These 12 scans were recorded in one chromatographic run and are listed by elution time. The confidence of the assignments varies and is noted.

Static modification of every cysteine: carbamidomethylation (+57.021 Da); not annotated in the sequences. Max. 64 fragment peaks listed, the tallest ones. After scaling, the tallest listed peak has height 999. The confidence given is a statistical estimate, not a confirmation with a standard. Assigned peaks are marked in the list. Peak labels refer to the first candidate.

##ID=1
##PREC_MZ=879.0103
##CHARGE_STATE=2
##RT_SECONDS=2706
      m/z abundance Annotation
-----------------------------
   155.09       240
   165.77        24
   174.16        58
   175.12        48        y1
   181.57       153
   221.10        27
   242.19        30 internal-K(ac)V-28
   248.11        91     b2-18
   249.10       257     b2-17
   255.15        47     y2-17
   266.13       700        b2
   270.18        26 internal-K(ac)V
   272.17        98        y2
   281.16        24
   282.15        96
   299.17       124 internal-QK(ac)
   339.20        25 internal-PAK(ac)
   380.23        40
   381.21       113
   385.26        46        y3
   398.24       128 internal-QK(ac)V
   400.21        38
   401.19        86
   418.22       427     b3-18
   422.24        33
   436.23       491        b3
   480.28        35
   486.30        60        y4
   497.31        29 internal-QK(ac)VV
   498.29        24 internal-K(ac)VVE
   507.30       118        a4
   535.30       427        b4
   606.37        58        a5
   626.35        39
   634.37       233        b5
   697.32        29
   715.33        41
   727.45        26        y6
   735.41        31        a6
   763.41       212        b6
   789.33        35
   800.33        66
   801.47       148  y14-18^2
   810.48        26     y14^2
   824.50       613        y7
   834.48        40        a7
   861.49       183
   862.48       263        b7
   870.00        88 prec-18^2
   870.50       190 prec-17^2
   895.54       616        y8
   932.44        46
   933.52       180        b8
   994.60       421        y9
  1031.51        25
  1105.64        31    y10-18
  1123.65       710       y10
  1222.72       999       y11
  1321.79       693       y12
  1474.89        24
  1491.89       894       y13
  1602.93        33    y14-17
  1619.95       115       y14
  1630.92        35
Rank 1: HQK(ac)VVEVAPAK(ac)TLPR 0.90
Monoisotopic mass: 1755.9996 Da | Precursor mass error: +3.7 ppm | Residues the ladder does not order: A10-K11

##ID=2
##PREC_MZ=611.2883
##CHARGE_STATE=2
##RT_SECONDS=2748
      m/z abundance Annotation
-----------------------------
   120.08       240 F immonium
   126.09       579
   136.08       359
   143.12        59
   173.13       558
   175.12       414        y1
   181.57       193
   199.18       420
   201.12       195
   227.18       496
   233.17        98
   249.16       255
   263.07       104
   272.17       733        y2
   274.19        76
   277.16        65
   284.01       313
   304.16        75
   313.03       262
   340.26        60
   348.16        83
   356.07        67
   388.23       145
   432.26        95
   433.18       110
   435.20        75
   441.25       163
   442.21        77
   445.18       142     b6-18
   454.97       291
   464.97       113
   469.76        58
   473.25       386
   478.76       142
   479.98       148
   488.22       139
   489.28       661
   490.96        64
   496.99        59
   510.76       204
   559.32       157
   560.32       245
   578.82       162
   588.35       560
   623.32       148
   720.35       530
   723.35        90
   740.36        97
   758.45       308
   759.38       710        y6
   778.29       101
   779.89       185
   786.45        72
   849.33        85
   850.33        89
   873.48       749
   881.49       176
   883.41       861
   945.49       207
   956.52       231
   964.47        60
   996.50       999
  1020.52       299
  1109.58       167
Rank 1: GSGGGFPFQDPR 0.70

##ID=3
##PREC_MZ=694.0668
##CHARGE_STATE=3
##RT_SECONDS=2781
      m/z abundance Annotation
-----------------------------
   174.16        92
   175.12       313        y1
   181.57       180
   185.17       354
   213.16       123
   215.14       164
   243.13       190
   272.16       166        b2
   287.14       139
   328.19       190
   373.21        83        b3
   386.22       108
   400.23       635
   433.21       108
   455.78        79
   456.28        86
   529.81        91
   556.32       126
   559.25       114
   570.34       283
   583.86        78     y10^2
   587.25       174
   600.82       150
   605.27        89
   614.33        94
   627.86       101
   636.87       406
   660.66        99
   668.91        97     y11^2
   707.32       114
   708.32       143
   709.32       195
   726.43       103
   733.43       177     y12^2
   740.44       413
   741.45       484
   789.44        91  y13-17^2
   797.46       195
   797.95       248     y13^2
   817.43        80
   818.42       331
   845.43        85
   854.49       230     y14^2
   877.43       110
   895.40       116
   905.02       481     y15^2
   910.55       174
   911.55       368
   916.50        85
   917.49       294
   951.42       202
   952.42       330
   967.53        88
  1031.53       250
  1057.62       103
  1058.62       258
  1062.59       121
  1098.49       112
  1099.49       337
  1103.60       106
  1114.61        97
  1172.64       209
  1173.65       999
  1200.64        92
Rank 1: TK(ac)TLEEK(ac)SK(ac)PLVRPTAR 0.40

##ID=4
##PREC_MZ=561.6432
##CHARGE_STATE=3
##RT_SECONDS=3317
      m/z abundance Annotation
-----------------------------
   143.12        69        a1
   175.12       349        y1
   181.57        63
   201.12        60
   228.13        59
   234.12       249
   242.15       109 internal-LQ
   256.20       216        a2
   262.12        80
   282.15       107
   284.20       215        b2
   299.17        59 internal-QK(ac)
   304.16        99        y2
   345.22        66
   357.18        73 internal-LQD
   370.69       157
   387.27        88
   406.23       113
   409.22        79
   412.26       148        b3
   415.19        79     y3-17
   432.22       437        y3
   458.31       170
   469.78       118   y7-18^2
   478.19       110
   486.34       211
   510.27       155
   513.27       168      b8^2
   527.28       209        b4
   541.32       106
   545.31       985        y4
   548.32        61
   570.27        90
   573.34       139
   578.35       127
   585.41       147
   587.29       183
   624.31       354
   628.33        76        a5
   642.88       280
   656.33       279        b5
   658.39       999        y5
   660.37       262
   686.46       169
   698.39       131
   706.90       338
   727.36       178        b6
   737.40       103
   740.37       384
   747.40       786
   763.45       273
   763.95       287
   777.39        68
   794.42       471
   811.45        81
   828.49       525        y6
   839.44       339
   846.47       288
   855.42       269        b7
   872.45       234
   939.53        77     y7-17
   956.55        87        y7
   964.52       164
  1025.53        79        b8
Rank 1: K(ac)LQDEAQK(ac)LIQER 0.90
Monoisotopic mass: 1681.8999 Da | Precursor mass error: +4.7 ppm | Residues the ladder does not order: K1-L2

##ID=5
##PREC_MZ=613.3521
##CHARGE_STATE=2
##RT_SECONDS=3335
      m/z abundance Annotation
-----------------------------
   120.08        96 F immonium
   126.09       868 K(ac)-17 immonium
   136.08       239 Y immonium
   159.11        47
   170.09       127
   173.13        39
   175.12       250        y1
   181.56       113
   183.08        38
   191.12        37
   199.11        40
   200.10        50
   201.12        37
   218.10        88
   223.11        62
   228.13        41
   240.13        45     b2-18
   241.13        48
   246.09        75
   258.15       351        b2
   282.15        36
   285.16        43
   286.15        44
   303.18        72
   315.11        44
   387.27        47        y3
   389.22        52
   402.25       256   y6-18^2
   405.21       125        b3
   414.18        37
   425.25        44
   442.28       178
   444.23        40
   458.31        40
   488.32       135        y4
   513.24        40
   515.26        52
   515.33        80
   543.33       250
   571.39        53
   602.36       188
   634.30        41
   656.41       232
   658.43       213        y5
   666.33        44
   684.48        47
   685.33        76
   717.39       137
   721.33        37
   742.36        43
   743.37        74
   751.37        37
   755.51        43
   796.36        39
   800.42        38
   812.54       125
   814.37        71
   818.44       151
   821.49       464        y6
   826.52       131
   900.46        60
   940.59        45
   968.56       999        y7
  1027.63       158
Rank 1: SK(ac)FYK(ac)TLVR 0.90
Monoisotopic mass: 1224.6867 Da | Precursor mass error: +2.4 ppm | Residues the ladder does not order: S1-K2, L7-V8

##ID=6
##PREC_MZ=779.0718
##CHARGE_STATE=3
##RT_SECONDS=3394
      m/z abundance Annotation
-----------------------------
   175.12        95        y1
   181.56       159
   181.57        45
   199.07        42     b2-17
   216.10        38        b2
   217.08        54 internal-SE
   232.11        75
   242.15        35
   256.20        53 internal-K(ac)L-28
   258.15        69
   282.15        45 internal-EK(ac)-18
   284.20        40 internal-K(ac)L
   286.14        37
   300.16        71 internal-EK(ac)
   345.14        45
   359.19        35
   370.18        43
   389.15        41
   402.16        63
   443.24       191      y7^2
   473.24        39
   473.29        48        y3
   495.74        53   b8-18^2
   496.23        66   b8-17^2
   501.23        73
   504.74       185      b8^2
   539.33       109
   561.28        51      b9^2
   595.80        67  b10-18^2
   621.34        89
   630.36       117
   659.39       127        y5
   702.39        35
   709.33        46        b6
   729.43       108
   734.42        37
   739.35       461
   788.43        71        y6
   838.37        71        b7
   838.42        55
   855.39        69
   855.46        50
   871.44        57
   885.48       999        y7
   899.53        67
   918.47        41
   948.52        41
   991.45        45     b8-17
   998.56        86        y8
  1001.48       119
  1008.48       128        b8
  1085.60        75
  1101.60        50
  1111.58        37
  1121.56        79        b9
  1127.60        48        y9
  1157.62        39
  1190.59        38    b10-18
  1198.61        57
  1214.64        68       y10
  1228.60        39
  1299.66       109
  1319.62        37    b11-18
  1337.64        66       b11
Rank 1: QSHENIEK(ac)LSEIPESVK(ac)QR 0.90
Monoisotopic mass: 2334.1816 Da | Precursor mass error: +5.1 ppm | Residues the ladder does not order: Q1-S2, H3-I6, S15-V16, K17-Q18

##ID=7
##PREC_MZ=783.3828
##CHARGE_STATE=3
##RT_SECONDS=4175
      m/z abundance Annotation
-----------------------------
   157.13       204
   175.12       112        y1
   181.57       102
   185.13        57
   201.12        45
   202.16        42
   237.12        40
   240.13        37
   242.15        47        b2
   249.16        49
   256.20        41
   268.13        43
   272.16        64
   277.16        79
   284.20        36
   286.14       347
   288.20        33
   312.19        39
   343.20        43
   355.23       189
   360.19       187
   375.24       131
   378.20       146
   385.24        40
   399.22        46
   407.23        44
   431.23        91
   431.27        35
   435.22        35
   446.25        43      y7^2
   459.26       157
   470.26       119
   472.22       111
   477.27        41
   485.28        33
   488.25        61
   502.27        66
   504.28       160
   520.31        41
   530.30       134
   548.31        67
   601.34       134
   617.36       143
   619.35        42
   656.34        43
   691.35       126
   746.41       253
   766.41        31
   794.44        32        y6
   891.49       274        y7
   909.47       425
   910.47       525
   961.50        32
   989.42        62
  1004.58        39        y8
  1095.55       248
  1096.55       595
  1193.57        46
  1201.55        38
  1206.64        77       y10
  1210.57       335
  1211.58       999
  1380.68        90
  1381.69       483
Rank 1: QLDN(deam)GEDGAAK(ac)SDIPTILYER 0.55

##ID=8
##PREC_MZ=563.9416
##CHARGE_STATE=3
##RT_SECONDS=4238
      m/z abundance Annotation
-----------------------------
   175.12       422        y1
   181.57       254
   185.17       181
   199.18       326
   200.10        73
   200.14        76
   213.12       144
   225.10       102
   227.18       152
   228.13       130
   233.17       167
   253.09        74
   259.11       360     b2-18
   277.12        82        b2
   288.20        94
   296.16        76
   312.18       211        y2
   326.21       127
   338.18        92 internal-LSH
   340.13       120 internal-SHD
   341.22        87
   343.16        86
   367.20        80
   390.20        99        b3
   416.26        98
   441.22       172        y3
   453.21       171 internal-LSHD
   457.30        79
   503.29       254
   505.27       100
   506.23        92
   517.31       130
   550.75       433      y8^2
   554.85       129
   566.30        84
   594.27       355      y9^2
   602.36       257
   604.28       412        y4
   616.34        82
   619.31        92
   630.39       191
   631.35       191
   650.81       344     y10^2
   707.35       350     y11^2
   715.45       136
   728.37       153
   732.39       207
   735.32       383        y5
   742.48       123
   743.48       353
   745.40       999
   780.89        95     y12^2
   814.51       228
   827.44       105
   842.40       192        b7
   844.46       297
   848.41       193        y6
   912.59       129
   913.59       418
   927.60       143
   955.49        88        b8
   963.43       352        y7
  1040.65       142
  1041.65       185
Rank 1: (ac)-SFLLSHDIMYEHR 0.90
Monoisotopic mass: 1688.7981 Da | Precursor mass error: +2.9 ppm | Residues the ladder does not order: none

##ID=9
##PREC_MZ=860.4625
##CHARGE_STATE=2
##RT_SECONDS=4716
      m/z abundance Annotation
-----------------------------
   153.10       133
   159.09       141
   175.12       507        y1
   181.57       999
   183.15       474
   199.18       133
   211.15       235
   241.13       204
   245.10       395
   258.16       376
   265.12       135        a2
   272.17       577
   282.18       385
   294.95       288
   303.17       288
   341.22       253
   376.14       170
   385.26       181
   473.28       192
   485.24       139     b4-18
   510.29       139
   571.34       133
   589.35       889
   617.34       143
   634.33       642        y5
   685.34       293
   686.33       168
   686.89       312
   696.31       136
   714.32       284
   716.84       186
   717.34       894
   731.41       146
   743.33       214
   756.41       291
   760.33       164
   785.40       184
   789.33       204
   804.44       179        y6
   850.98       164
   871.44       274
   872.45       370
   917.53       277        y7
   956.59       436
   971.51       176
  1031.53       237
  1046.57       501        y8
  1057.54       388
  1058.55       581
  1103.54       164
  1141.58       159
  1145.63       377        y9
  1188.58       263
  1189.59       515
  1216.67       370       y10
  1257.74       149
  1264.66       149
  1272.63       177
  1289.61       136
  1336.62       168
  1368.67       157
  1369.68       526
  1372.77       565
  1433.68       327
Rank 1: EYPLAVELK(ac)PFTNR via the M+1 peak 0.99
Monoisotopic mass: 1717.9039 Da | Residues the ladder does not order: E1-L4, P10-N13

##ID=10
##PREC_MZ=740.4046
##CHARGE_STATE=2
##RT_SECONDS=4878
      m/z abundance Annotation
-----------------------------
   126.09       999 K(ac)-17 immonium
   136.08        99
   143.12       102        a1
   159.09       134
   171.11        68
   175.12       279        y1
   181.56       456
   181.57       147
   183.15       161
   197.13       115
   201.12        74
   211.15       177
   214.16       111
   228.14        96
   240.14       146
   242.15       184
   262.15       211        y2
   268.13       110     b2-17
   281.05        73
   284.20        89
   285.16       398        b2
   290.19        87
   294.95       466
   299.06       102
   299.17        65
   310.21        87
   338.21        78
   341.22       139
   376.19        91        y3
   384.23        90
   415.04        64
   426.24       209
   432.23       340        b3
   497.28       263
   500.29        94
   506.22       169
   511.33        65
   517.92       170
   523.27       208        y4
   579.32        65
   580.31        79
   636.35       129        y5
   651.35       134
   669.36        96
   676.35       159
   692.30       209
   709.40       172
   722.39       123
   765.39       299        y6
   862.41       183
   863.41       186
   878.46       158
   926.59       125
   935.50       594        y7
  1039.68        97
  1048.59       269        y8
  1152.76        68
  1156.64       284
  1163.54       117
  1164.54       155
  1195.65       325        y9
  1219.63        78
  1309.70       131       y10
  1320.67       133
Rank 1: K(ac)NFIK(ac)EIFNSR 0.90
Monoisotopic mass: 1478.7882 Da | Precursor mass error: +4.4 ppm | Residues the ladder does not order: none

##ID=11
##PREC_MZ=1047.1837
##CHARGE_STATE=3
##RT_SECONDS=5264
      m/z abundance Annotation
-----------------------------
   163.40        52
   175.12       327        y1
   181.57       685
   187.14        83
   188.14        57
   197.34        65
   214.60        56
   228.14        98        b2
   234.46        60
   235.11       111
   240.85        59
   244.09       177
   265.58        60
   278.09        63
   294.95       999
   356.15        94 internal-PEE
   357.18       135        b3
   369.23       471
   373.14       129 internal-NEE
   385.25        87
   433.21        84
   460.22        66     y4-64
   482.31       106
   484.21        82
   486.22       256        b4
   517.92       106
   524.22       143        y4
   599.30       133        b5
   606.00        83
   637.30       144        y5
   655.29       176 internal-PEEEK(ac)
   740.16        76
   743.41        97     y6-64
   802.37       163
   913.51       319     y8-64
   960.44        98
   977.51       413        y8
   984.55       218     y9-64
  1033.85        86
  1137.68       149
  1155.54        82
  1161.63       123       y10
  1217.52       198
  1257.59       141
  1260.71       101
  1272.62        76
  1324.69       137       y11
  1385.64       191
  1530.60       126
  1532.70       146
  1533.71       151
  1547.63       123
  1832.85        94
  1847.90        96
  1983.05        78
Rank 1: INEELPEEEK(ac)FSAQEYLAGLK(ac)IM(ox)SDR 0.35

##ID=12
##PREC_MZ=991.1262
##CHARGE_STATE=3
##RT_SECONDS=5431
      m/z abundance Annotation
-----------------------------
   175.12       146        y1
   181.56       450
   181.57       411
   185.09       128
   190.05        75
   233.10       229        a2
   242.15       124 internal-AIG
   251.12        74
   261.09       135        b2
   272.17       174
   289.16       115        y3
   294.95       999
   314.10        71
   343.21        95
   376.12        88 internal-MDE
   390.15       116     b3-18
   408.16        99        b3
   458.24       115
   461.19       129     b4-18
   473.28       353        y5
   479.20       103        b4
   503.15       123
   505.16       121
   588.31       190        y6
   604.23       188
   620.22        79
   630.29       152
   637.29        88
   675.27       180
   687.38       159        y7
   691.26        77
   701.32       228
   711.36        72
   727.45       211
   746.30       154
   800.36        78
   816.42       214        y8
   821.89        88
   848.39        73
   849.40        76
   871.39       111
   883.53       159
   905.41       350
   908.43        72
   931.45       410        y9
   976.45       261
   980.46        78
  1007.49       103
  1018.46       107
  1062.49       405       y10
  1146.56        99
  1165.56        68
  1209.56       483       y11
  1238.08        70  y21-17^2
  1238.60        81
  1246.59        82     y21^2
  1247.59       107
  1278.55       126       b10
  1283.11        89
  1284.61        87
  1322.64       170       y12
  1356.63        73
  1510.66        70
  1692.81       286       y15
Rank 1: EMFAYAK(ac)EHEPCIIFMDEVDAIGGR via the M+1 peak 0.99
Monoisotopic mass: 2969.3398 Da | Residues the ladder does not order: E1-M2, Y5-E10, P11-I13, A21-I22

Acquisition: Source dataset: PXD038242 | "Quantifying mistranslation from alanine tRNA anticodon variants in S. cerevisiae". Sample origin: Saccharomyces cerevisiae. Sample conditions: material: cells; medium: medium lacking leucine and uracil. Protease for the digest: trypsin. The instrument was Orbitrap Eclipse, and the fragmentation method was HCD.